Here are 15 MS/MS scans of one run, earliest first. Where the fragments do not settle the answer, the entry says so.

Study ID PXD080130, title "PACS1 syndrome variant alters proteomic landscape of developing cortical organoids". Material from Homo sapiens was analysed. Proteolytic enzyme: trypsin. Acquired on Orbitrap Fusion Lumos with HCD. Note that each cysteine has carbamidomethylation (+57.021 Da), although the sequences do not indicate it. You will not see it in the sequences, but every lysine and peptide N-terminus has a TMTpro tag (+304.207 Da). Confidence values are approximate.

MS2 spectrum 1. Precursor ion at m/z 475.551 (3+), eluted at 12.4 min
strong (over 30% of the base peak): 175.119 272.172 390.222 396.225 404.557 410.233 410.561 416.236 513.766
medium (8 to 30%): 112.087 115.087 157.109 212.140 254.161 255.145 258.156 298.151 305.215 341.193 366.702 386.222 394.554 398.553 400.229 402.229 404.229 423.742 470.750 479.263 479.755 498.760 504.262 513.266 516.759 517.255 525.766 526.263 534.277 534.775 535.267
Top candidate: S(+79.97)SRDRS(+79.97)PR (0.60) / SS(+79.97)RDRS(+79.97)PR (0.35)
The fragments leave the site open.
Marked peaks, assuming the first: 112.087 -> immonium R-NH3, 157.109 -> y1-H2O+, 175.119 -> y1+, 254.161 -> y2-H2O+, 255.145 -> y2-NH3+, 272.172 -> y2+, 305.215 -> whole tag, 341.193 -> y3-H3PO4+, 366.702 -> b4-H3PO4++

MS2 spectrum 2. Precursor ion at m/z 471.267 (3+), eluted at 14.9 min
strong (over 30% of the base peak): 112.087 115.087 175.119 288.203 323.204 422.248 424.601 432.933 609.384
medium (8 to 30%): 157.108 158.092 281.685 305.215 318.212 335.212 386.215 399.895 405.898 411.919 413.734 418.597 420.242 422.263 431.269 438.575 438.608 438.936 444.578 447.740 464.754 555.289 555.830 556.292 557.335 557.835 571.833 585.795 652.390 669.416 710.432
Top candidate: TRT(+79.97)PLRQR (0.85) / anything else (0.15)
Backbone bonds with an ion: 3 of 7
Order taken from the database: T1-R2, P4-Q7
Marked peaks: 112.087 -> immonium R-NH3, 157.108 -> y1-H2O+, 158.092 -> y1-NH3+, 175.119 -> y1+, 281.685 -> b2++, 305.215 -> whole tag, 323.204 -> b3-H3PO4++, 335.212 -> y5++, 438.608 -> precursor-H3PO4+++, 652.390 -> y5-NH3+, 669.416 -> y5+

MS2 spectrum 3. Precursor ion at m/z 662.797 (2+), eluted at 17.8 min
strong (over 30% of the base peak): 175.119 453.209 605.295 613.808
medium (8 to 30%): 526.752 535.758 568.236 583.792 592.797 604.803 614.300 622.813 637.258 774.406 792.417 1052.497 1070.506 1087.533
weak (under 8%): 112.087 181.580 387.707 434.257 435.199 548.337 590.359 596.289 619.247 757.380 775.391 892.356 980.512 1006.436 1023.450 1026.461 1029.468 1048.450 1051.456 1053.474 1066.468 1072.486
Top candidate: ERS(+79.97)DYDR (0.99)
Backbone bonds with an ion: 5 of 6
Order taken from the database: Y5-D6
Marked peaks: 112.087 -> immonium R-NH3, 175.119 -> y1+, 387.707 -> b4-H3PO4++, 434.257 -> b1+, 435.199 -> y3-H2O+, 453.209 -> y3+, 526.752 -> b6-H3PO4++, 568.236 -> y4+, 590.359 -> b2+, 613.808 -> precursor-H3PO4++, 637.258 -> y5-H3PO4+, 774.406 -> b4-H3PO4+, 1052.497 -> b6-H3PO4+

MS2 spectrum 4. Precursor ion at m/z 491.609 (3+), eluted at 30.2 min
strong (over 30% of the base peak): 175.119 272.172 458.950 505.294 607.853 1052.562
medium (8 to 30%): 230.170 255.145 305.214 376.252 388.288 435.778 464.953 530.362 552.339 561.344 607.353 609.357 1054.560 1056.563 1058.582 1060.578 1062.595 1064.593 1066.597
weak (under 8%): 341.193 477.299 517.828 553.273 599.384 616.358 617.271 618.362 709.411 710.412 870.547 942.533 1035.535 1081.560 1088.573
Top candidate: AEPKS(+79.97)PR (0.99)
Backbone bonds with an ion: 5 of 6
Order taken from the database: P3-K4
Marked peaks: 175.119 -> y1+, 255.145 -> y2-NH3+, 272.172 -> y2+, 305.214 -> whole tag, 341.193 -> y3-H3PO4+, 376.252 -> b1+, 435.778 -> y5-H3PO4++, 458.950 -> precursor-H3PO4+++, 477.299 -> a2+, 505.294 -> b2+, 517.828 -> b4++, 530.362 -> int(PK), 552.339 -> b5-H3PO4++, 870.547 -> y5-H3PO4+

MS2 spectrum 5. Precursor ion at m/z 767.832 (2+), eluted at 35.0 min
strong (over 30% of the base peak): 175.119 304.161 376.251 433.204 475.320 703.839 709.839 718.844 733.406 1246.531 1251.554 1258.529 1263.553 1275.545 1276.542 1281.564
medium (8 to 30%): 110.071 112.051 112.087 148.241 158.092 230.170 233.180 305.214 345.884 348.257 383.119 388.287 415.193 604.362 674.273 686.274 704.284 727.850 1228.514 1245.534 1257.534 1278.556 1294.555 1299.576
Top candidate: AVEES(+79.97)SDEER (0.55) / AVEESS(+79.97)DEER (0.45)
The fragments leave the site open.
Marked peaks, assuming the first: 112.087 -> immonium R-NH3, 158.092 -> y1-NH3+, 175.119 -> y1+, 304.161 -> y2+, 305.214 -> whole tag, 348.257 -> a1+, 376.251 -> b1+, 415.193 -> y3-H2O+, 433.204 -> y3+, 475.320 -> b2+, 604.362 -> b3+, 704.284 -> y6-H3PO4+, 718.844 -> precursor-H3PO4++, 733.406 -> b4+

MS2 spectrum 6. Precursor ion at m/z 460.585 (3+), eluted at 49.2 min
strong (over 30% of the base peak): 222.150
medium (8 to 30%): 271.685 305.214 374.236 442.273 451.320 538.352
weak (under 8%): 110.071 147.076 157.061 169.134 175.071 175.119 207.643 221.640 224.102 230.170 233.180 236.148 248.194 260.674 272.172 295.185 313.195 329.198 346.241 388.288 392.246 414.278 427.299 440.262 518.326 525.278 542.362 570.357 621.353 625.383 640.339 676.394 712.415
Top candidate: S(+79.97)PVSSSK (0.99)
Backbone bonds with an ion: 4 of 6
Order taken from the database: S1-V3
Marked peaks: 260.674 -> y2-H2O++, 305.214 -> whole tag, 313.195 -> y3++, 451.320 -> y1+, 538.352 -> y2+, 570.357 -> b3-H3PO4+, 625.383 -> y3+, 640.339 -> a3+, 712.415 -> y4+

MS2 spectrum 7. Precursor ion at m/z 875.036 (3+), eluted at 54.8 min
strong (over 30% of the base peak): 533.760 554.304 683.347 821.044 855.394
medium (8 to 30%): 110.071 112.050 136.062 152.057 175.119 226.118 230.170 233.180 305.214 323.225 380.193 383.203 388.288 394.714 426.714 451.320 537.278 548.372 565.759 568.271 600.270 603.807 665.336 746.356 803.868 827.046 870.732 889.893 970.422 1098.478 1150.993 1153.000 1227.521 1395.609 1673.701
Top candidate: M(+15.99)REDYDS(+79.97)VEQDGDEPGPQR (0.99)
Backbone bonds with an ion: 9 of 18
Order taken from the database: M1-D4, Y5-D6, S7-V8, G12-D13, P15-Q18
Marked peaks: 175.119 -> y1+, 226.118 -> int(PQ), 305.214 -> whole tag, 380.193 -> int(PGPQ), 383.203 -> y3-NH3+, 426.714 -> b4++, 537.278 -> y5-NH3+, 554.304 -> y5+, 565.759 -> b6++, 600.270 -> b7-H3PO4++, 665.336 -> y6-H2O+, 683.347 -> y6+, 855.394 -> y8+, 970.422 -> y9+, 1098.478 -> y10+, 1227.521 -> y11+, 1395.609 -> y13-H3PO4+, 1673.701 -> y15-H3PO4+

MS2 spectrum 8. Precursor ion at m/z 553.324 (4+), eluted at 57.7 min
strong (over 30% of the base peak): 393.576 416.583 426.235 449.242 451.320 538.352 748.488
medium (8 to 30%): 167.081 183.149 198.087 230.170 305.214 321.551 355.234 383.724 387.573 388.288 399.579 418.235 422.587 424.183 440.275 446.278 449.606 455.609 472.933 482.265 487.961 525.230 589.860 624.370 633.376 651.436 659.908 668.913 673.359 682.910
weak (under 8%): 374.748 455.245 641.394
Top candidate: RKST(+79.97)DSVPISK (0.50) / RKS(+79.97)TDSVPISK (0.45) / RKSTDS(+79.97)VPISK (0.05)
The fragments leave the site open.
Marked peaks, assuming the first: 305.214 -> whole tag, 374.748 -> y4++, 426.235 -> b5+++, 451.320 -> y1+, 455.245 -> b6+++, 538.352 -> y2+, 589.860 -> b5-H3PO4++, 633.376 -> b6-H3PO4++, 651.436 -> y3+, 673.359 -> b6-H2O++, 682.910 -> b7-H3PO4++, 748.488 -> y4+

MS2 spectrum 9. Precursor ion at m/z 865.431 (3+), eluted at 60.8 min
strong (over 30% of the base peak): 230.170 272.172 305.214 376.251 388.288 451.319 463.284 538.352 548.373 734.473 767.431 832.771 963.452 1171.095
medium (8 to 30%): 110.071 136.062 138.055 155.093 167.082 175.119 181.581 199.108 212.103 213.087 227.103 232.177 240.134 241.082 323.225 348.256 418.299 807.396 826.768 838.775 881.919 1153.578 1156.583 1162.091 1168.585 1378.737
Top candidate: ASPSCSS(+79.97)PTRDSSGVPVSK (0.65) / ASPSCS(+79.97)SPTRDSSGVPVSK (0.20) / anything else (0.15)
The fragments leave the site open.
Marked peaks, assuming the first: 305.214 -> whole tag, 348.256 -> a1+, 376.251 -> b1+, 451.319 -> y1+, 463.284 -> b2+, 538.352 -> y2+, 734.473 -> y4+, 767.431 -> y12++, 807.396 -> b5+, 832.771 -> precursor-H3PO4+++, 881.919 -> b15-H3PO4++, 963.452 -> b7-H3PO4+

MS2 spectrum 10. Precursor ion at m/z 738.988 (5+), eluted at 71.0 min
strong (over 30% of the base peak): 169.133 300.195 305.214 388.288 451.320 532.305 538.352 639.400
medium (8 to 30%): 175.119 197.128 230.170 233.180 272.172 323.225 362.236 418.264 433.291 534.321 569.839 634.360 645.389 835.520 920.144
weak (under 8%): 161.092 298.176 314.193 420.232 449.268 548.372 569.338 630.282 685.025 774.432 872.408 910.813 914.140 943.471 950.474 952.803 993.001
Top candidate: GST(+79.97)IETEQKEDKGEDSEPVTSK (0.85) / GS(+79.97)TIETEQKEDKGEDSEPVTSK (0.05)
The fragments leave the site open.
Backbone bonds with an ion: 8 of 21
Order taken from the database: I4-E5, T6-E17, P18-V19
Marked peaks, assuming the first: 169.133 -> int(PV-CO), 197.128 -> int(PV), 298.176 -> int(PVT), 305.214 -> whole tag, 362.236 -> b1+, 418.264 -> y5++, 449.268 -> b2+, 451.320 -> y1+, 532.305 -> b3-H3PO4+, 538.352 -> y2+, 630.282 -> b3+, 639.400 -> y3+, 645.389 -> b4-H3PO4+, 774.432 -> b5-H3PO4+, 835.520 -> y5+, 872.408 -> b5+, 952.803 -> b17+++

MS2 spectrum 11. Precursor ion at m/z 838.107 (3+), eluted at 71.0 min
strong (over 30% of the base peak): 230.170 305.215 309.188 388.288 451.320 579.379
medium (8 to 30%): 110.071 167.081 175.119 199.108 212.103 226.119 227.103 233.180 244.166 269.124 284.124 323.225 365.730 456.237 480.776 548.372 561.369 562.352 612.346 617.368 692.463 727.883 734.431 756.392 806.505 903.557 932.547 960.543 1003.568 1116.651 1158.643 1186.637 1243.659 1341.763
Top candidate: RSS(+79.97)ITEPEGPNGPNIQK (0.65) / RS(+79.97)SITEPEGPNGPNIQK (0.30)
The fragments leave the site open.
Marked peaks, assuming the first: 199.108 -> int(EP-CO), 212.103 -> int(PN), 227.103 -> int(EP), 269.124 -> int(GPN), 284.124 -> int(PEG), 305.215 -> whole tag, 309.188 -> b3-H3PO4++, 365.730 -> b4-H3PO4++, 451.320 -> y1+, 456.237 -> b5-H2O++, 480.776 -> b6-H3PO4++, 561.369 -> y2-H2O+, 562.352 -> y2-NH3+, 579.379 -> y2+, 617.368 -> b3-H3PO4+, 692.463 -> y3+, 727.883 -> b11-H3PO4++, 756.392 -> b12-H3PO4++, 806.505 -> y4+, 903.557 -> y5+, 960.543 -> b6-H3PO4+, 1186.637 -> b8-H3PO4+, 1243.659 -> b9-H3PO4+

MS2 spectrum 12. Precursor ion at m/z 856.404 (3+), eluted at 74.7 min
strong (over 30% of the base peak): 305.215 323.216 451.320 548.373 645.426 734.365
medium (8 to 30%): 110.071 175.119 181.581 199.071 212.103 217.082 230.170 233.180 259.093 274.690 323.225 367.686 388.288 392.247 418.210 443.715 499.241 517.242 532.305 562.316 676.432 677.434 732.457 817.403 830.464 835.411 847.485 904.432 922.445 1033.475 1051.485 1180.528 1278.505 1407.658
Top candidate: SAS(+79.97)SDTSEELNSQDSPPK (0.65) / SASS(+79.97)DTSEELNSQDSPPK (0.30)
The fragments leave the site open.
Marked peaks, assuming the first: 199.071 -> int(DT-H2O), 217.082 -> int(DT), 259.093 -> int(EE), 274.690 -> y2++, 305.215 -> whole tag, 323.216 -> y3++, 392.247 -> b1+, 451.320 -> y1+, 532.305 -> b3-H3PO4+, 548.373 -> y2+, 645.426 -> y3+, 732.457 -> y4+, 734.365 -> b5-H3PO4+, 830.464 -> y5-NH3+, 835.411 -> b6-H3PO4+, 847.485 -> y5+, 922.445 -> b7-H3PO4+, 1051.485 -> b8-H3PO4+, 1180.528 -> b9-H3PO4+, 1278.505 -> b9+, 1407.658 -> b11-H3PO4+

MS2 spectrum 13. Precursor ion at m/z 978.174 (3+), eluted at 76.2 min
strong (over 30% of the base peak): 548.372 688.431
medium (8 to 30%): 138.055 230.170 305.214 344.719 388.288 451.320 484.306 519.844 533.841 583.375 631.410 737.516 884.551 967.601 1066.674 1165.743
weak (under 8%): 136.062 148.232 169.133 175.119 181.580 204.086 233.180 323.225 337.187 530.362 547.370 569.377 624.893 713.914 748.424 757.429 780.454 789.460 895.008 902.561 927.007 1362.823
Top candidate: KTEVVM(+15.99)NSQQT(+79.97)PVGT(+79.97)PK (0.80) / KTEVVM(+15.99)NS(+79.97)QQTPVGT(+79.97)PK (0.20)
The fragments leave the site open.
Marked peaks, assuming the first: 305.214 -> whole tag, 344.719 -> y4-H3PO4++, 451.320 -> y1+, 484.306 -> b3++, 530.362 -> y2-H2O+, 533.841 -> b4++, 548.372 -> y2+, 583.375 -> b5++, 631.410 -> y3-H3PO4+, 688.431 -> y4-H3PO4+, 713.914 -> b7++, 737.516 -> b1+, 748.424 -> b8-H2O++, 757.429 -> b8++, 884.551 -> y6-H3PO4+, 927.007 -> b11-H3PO4++, 967.601 -> b3+, 1066.674 -> b4+, 1165.743 -> b5+, 1362.823 -> b7-CH4SO+

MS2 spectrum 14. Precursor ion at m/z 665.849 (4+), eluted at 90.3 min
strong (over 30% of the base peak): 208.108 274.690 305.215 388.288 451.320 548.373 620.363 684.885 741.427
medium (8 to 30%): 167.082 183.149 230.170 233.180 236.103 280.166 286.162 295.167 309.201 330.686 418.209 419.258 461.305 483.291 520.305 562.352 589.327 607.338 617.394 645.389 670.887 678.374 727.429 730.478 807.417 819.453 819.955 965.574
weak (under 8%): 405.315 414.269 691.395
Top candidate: NTSAEKELSS(+79.97)PIS(+79.97)PK (0.85) / NTSAEKELS(+79.97)SPIS(+79.97)PK (0.15)
The fragments leave the site open.
Backbone bonds with an ion: 10 of 14
Order taken from the database: S9-S13
Marked peaks, assuming the first: 274.690 -> y2++, 305.215 -> whole tag, 309.201 -> y3-H3PO4++, 414.269 -> y5-H3PO4++, 419.258 -> b1+, 451.320 -> y1+, 520.305 -> b2+, 548.373 -> y2+, 562.352 -> int(EK), 589.327 -> b3-H2O+, 607.338 -> b3+, 617.394 -> y3-H3PO4+, 620.363 -> b6++, 678.374 -> b4+, 684.885 -> b7++, 691.395 -> int(EKE), 730.478 -> y4-H3PO4+, 741.427 -> b8++, 807.417 -> b5+, 819.453 -> b10-H3PO4++, 819.955 -> b10-H3PO4++ isotope

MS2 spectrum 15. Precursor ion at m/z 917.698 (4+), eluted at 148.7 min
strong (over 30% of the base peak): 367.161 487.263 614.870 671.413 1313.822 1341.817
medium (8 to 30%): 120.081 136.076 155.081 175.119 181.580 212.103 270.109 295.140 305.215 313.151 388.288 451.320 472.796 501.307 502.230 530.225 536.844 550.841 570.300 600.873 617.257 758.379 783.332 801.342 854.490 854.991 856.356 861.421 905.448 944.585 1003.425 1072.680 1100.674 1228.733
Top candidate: RVVLGDGVQLPPGDYSTT(+79.97)PGGTLFSTT(+79.97)PGGTR (0.35) / RVVLGDGVQLPPGDYS(+79.97)TTPGGTLFSTT(+79.97)PGGTR (0.15) / RVVLGDGVQLPPGDY(+79.97)STTPGGTLFSTT(+79.97)PGGTR (0.15) / RVVLGDGVQLPPGDYST(+79.97)TPGGTLFSTT(+79.97)PGGTR (0.10) / anything else (0.25)
The fragments leave the site open.
Marked peaks, assuming the first: 120.081 -> immonium F, 136.076 -> immonium Y, 155.081 -> int(PG), 175.119 -> y1+, 212.103 -> int(PGG), 270.109 -> int(PGD), 305.215 -> whole tag, 313.151 -> int(PGGT), 367.161 -> int(PPGD), 472.796 -> b6++, 487.263 -> y5+, 501.307 -> b7++, 530.225 -> int(PPGDY), 550.841 -> b8++, 570.300 -> y6-H3PO4+, 614.870 -> b9++, 617.257 -> int(PPGDYS), 671.413 -> b10++, 758.379 -> y8-H3PO4+, 854.490 -> b14++, 854.991 -> b14++ isotope, 856.356 -> y8+, 905.448 -> y9-H3PO4+, 944.585 -> b6+, 1003.425 -> y9+, 1072.680 -> a8+, 1100.674 -> b8+, 1228.733 -> b9+, 1313.822 -> a10+, 1341.817 -> b10+